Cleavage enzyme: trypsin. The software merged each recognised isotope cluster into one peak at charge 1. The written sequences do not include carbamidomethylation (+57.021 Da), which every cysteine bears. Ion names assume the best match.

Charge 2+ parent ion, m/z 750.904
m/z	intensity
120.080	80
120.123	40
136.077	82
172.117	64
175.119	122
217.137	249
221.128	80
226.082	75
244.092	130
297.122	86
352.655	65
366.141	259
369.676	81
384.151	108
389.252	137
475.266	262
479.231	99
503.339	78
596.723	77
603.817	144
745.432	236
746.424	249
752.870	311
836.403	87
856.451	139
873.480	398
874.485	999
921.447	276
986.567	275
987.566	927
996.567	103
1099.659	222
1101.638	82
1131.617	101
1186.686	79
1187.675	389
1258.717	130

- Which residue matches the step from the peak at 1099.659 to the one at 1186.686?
  For a gap of 87.027, the match is serine (S), with residue mass 87.032.

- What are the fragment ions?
  y1 175.119, b2-H2O 226.082, b2 244.092, b3-H2O 297.122, b4-H2O 384.151, y3 389.252, y6 745.432, y7-NH3 856.451, y7 873.480, y8 986.567, y9 1099.659, y10 1186.686

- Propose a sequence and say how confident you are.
  ENASLIQQDILTR, 0.99

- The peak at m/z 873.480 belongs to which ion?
  The m/z 873.480 peak is y7, meaning the last 7 residues (QQDILTR), charge 1+.

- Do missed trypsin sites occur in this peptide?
  Missed cleavages: none.

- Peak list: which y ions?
  y1, y3, y6, y7, y8, y9 and y10.

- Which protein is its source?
  SFRICE_004580 (LOC118265061, A0A2H1VBN9, Spodoptera frugiperda), residues 49 to 61; number of other genes with the same peptide: 1.